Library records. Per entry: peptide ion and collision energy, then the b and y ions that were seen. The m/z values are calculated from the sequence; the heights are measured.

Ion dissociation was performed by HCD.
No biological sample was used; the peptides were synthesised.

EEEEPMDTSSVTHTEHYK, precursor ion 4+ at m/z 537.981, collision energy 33
147.113 ... 35 y1 | 259.092 ... 82 b2 | 310.176 ... 54 y2 | 339.166 ... 2 y5++ | 388.135 ... 20 b3 | 407.696 ... 23 y6++ | 447.235 ... 30 y3 | 458.220 ... 41 y7++ | 507.754 ... 27 y8++ | 517.178 ... 43 b4
544.916 ... 13 y14+++ | 551.270 ... 54 y9++ | 576.278 ... 17 y4 | 594.786 ... 96 y10++ | 614.230 ... 47 b5 | 645.310 ... 68 y11++ | 668.271 ... 7 b17+++ | 677.325 ... 46 y5 | 702.823 ... 100 y12++ | 745.271 ... 8 b6
768.343 ... 16 y13++ | 787.320 ... 4 b14++ | 814.384 ... 54 y6 | 816.870 ... 4 y14++ | 860.298 ... 7 b7 | 881.391 ... 3 y15++ | 915.432 ... 83 y7 | 1014.500 ... 19 y8 | 1101.532 ... 20 y9 | 1188.564 ... 16 y10

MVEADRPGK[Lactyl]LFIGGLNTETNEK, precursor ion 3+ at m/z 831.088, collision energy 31
147.113 ... 48 y1 | 231.116 ... 71 b2 | 246.127 ... 16 y4++ | 276.155 ... 16 y2 | 360.159 ... 23 b3 | 390.198 ... 30 y3 | 418.193 ... 5 y7++ | 474.735 ... 4 y8++ | 491.246 ... 14 y4 | 528.761 ... 38 b9++
546.223 ... 1 b5 | 585.303 ... 6 b10++ | 620.289 ... 24 y5 | 658.837 ... 2 b11++ | 702.324 ... 9 b6 | 718.375 ... 2 y13++ | 721.336 ... 14 y6 | 743.890 ... 6 b13++ | 772.401 ... 7 b14++ | 835.379 ... 19 y7
856.398 ... 1 b8 | 885.964 ... 1 b16++ | 948.463 ... 8 y8 | 973.521 ... 3 y17++ | 1005.485 ... 27 y9 | 1031.034 ... 5 y18++ | 1051.533 ... 1 b19++ | 1056.514 ... 13 b9 | 1062.506 ... 100 y10 | 1066.553 ... 6 y19++
1131.074 ... 43 y20++ | 1169.598 ... 22 b10 | 1175.590 ... 28 y11 | 1316.667 ... 38 b11 | 1322.659 ... 3 y12 | 1435.743 ... 2 y13 | 1770.921 ... 1 b16

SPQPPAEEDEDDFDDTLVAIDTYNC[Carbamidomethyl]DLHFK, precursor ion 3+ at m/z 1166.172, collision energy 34
147.113 ... 30 y1 | 294.181 ... 35 y2 | 313.151 ... 27 b3 | 431.240 ... 40 y3 | 544.324 ... 18 y4 | 578.293 ... 16 b6 | 798.380 ... 24 y13++ | 819.382 ... 23 y6 | 933.425 ... 36 y7 | 1096.488 ... 32 y8
1195.475 ... 25 b11 | 1197.536 ... 65 y9 | 1310.502 ... 88 b12 | 1312.563 ... 89 y10 | 1425.647 ... 42 y11 | 1457.570 ... 23 b13 | 1496.684 ... 100 y12 | 1595.752 ... 26 y13

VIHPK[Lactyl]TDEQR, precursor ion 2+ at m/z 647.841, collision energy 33
175.119 ... 4 y1 | 303.178 ... 13 y2 | 350.219 ... 39 b3 | 432.220 ... 9 y3 | 473.235 ... 23 y7++ | 541.765 ... 30 y8++ | 648.295 ... 5 y5 | 848.411 ... 6 y6 | 945.464 ... 100 y7 | 992.505 ... 4 b8
1082.522 ... 10 y8

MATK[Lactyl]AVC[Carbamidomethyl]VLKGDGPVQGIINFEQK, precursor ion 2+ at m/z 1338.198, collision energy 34
147.113 ... 26 y1 | 404.214 ... 43 y3 | 551.282 ... 37 y4 | 665.325 ... 100 y5 | 778.409 ... 73 y6 | 948.515 ... 59 y8 | 1272.695 ... 34 y11 | 1329.716 ... 66 y12 | 1501.765 ... 72 y14

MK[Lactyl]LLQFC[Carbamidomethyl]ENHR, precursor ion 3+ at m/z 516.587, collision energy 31
156.593 ... 1 y2++ | 175.119 ... 100 y1 | 312.178 ... 14 y2 | 332.164 ... 51 b2 | 343.699 ... 3 b5++ | 417.233 ... 1 b6++ | 426.221 ... 30 y3 | 431.685 ... 3 y6++ | 445.248 ... 42 b3 | 555.263 ... 29 y4
558.332 ... 12 b4 | 618.791 ... 5 b9++ | 833.459 ... 8 b6

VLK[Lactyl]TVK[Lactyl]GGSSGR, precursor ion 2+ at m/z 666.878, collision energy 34
175.119 ... 12 y1 | 213.160 ... 8 b2 | 232.140 ... 2 y2 | 319.172 ... 3 y3 | 360.685 ... 1 y7++ | 406.204 ... 4 y4 | 410.220 ... 1 y8++ | 413.276 ... 23 b3 | 460.743 ... 1 y9++ | 463.226 ... 7 y5
514.324 ... 6 b4 | 520.247 ... 54 y6 | 560.801 ... 8 y10++ | 613.392 ... 1 b5 | 617.344 ... 1 y11++ | 720.363 ... 57 y7 | 819.432 ... 44 y8 | 920.480 ... 100 y9 | 1014.583 ... 1 b9 | 1120.596 ... 45 y10
1233.680 ... 2 y11

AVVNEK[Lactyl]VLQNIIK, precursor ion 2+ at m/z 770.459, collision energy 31
147.113 ... 50 y1 | 171.113 ... 100 b2 | 260.197 ... 37 y2 | 270.181 ... 21 b3 | 373.281 ... 5 y3 | 384.224 ... 7 b4 | 487.324 ... 25 y4 | 513.267 ... 8 b5 | 514.329 ... 5 y8++ | 578.850 ... 1 y9++
615.382 ... 33 y5 | 635.872 ... 4 y10++ | 713.383 ... 4 b6 | 728.466 ... 69 y6 | 812.451 ... 10 b7 | 827.535 ... 63 y7 | 1027.651 ... 38 y8 | 1053.594 ... 4 b9 | 1156.694 ... 18 y9 | 1270.737 ... 25 y10
1369.805 ... 10 y11 | 1393.805 ... 1 b12

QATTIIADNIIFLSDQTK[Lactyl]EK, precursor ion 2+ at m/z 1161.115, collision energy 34
147.113 ... 7 y1 | 200.103 ... 46 b2 | 276.155 ... 14 y2 | 301.151 ... 19 b3 | 402.198 ... 21 b4 | 476.271 ... 36 y3 | 515.282 ... 29 b5 | 577.319 ... 49 y4 | 705.378 ... 35 y5 | 814.430 ... 10 b8
820.405 ... 37 y6 | 907.437 ... 100 y7 | 1020.521 ... 50 y8 | 1023.541 ... 9 b18++ | 1167.589 ... 86 y9 | 1280.673 ... 69 y10 | 1393.757 ... 21 y11 | 1507.800 ... 22 y12 | 1622.827 ... 19 y13 | 1693.864 ... 28 y14
1806.948 ... 13 y15

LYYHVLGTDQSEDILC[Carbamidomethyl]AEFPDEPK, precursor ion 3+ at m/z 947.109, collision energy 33
147.113 ... 9 y1 | 244.166 ... 59 y2 | 277.155 ... 6 b2 | 373.208 ... 9 y3 | 440.218 ... 4 b3 | 531.766 ... 4 b9++ | 546.737 ... 3 y9++ | 577.277 ... 20 b4 | 585.288 ... 100 y5 | 639.312 ... 5 b11++
676.345 ... 41 b5 | 732.356 ... 46 y6 | 761.346 ... 17 b13++ | 789.429 ... 35 b6 | 846.451 ... 10 b7 | 861.399 ... 24 y7 | 932.436 ... 43 y8 | 1062.526 ... 19 b9 | 1082.491 ... 5 y19++ | 1092.467 ... 60 y9
1190.584 ... 15 b10 | 1205.551 ... 36 y10 | 1277.616 ... 5 b11 | 1318.635 ... 6 y11 | 1406.659 ... 4 b12 | 1433.662 ... 8 y12 | 1521.686 ... 43 b13 | 1634.770 ... 8 b14 | 1747.854 ... 3 b15

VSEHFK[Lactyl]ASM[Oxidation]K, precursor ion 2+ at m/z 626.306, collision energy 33
147.113 ... 68 y1 | 187.108 ... 29 b2 | 294.148 ... 34 y2 | 381.180 ... 45 y3 | 400.701 ... 16 b6++ | 452.217 ... 41 y4 | 453.209 ... 49 b4 | 468.734 ... 93 y7++ | 533.255 ... 23 y8++ | 576.771 ... 78 y9++
600.278 ... 48 b5 | 652.333 ... 32 y5 | 799.402 ... 74 y6 | 800.394 ... 100 b6 | 871.431 ... 37 b7 | 936.461 ... 40 y7 | 958.463 ... 28 b8 | 1065.503 ... 15 y8

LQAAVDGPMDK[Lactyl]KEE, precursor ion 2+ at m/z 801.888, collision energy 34
242.150 ... 100 b2 | 313.187 ... 50 b3 | 384.224 ... 13 b4 | 405.198 ... 21 y3 | 605.314 ... 24 y4 | 720.341 ... 11 y5 | 948.434 ... 15 y7 | 1005.456 ... 43 y8 | 1120.483 ... 23 y9 | 1219.551 ... 11 y10
1290.588 ... 12 y11 | 1361.625 ... 18 y12